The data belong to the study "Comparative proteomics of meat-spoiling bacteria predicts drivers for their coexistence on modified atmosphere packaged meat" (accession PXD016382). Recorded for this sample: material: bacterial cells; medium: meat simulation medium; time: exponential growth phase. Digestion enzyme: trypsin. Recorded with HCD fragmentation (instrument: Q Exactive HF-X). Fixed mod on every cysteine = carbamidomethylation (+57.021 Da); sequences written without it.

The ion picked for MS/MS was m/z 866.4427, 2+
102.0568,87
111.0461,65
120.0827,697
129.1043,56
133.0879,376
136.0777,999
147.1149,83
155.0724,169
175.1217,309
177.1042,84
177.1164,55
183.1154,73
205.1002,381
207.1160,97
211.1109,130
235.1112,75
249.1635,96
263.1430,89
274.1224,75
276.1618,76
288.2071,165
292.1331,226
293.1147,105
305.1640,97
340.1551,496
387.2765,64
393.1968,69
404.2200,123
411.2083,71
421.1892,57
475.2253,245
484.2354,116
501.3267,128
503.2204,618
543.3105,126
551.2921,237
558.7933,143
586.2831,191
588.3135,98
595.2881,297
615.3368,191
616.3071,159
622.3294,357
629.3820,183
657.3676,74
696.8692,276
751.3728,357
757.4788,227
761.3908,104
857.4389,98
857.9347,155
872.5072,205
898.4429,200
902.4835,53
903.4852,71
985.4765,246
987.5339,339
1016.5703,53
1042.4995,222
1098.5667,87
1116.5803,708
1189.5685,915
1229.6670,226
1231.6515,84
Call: [-18.0106]-EVEYIEDDKQNVIR [favoured]
Fragment ions:
102.0568,87 imm. E
111.0461,65 none
120.0827,697 none
129.1043,56 none
133.0879,376 none
136.0777,999 imm. Y
147.1149,83 none
155.0724,169 none
175.1217,309 y1+
177.1042,84 none
177.1164,55 none
183.1154,73 a2+
205.1002,381 none
207.1160,97 none
211.1109,130 b2+
235.1112,75 none
249.1635,96 none
263.1430,89 none
274.1224,75 none
276.1618,76 none
288.2071,165 y2+
292.1331,226 none
293.1147,105 EY internal
305.1640,97 none
340.1551,496 b3+
387.2765,64 y3+
393.1968,69 none
404.2200,123 none
411.2083,71 none
421.1892,57 none
475.2253,245 a4+
484.2354,116 none
501.3267,128 y4+
503.2204,618 b4+
543.3105,126 none
551.2921,237 none
558.7933,143 y9++
586.2831,191 none
588.3135,98 a5+
595.2881,297 none
615.3368,191 y10++
616.3071,159 b5+
622.3294,357 none
629.3820,183 y5+
657.3676,74 none
696.8692,276 y11++
751.3728,357 none
757.4788,227 y6+
761.3908,104 y12++
857.4389,98 precursor-H2O++
857.9347,155 precursor-NH3++
872.5072,205 y7+
898.4429,200 none
902.4835,53 none
903.4852,71 none
985.4765,246 none
987.5339,339 y8+
1016.5703,53 none
1042.4995,222 none
1098.5667,87 y9-H2O+
1116.5803,708 y9+
1189.5685,915 none
1229.6670,226 y10+
1231.6515,84 none